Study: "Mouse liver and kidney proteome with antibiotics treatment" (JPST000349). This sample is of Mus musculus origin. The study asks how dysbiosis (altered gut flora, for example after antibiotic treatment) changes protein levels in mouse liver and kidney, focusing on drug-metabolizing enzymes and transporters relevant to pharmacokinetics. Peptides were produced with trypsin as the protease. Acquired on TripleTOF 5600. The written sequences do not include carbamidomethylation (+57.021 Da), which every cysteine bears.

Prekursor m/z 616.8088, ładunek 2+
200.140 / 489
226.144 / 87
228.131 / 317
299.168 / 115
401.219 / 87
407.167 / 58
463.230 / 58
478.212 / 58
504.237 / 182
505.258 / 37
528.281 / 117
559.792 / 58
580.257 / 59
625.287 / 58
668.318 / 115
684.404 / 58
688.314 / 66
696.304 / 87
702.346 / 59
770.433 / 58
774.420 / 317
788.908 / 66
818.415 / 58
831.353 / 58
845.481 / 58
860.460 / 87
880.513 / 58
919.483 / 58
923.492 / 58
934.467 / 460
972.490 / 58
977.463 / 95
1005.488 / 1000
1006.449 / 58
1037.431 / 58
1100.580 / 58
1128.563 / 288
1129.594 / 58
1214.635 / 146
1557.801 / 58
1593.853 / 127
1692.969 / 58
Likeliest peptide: NLACFVFAYK [99%]
Modified residues: only the fixed ones
Calculated mass: 1231.6060 Da
Precursor error: -2.4 ppm
Protein: Peroxisomal membrane protein 4 (Pxmp4, Q9JJW0)
Position in protein: 77-86
Assigned peaks: 528.28 y4, 774.42 y6, 934.47 y7, 1005.49 y8, 559.79 y9 2+, 228.13 b2, 299.17 b3, 688.31 b6-NH3, 200.14 a2, 478.21 ACFV internal